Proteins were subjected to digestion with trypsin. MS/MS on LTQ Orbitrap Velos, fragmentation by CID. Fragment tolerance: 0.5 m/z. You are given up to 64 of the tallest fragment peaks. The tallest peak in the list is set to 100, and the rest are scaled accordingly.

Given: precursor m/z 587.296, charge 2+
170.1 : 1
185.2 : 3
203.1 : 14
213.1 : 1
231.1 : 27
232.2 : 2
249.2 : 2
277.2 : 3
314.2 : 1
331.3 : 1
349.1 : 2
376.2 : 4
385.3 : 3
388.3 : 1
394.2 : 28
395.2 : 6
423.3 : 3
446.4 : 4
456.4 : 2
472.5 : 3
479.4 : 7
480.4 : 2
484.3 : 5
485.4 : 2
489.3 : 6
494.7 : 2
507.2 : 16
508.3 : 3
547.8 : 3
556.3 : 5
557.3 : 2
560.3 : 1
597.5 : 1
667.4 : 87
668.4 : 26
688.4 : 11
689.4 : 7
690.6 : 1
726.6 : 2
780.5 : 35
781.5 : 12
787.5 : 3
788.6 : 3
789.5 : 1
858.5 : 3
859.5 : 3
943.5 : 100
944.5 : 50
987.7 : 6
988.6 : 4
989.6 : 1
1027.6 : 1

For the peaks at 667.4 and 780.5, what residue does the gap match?
The separation is 113.1, consistent with leucine or isoleucine (L/I) at residue mass 113.1.

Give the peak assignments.
- y3 +FEK, 423.3
- y5 +PF, 667.4
- y6 +L, 780.5
- y7 +Y, 943.5
- y7++, 472.5
- b2 +TE, 231.1
- b3 +Y, 394.2
- b4 +L, 507.2
- b2-H2O, 213.1
- b3-H2O, 376.2
- b4-H2O, 489.3
- a2, 203.1
- b3 isotope, 395.2
- b4 isotope, 508.3
- y5 isotope, 668.4
- y6 isotope, 781.5
- y7 isotope, 944.5

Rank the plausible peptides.
TEYLPFFEK, probability 99%

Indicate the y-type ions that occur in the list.
y3, y5, y6 and y7.

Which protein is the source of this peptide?
Protein p97 cilium adhesin (P97, Q601L9, Mesomycoplasma hyopneumoniae), residues 478 to 486.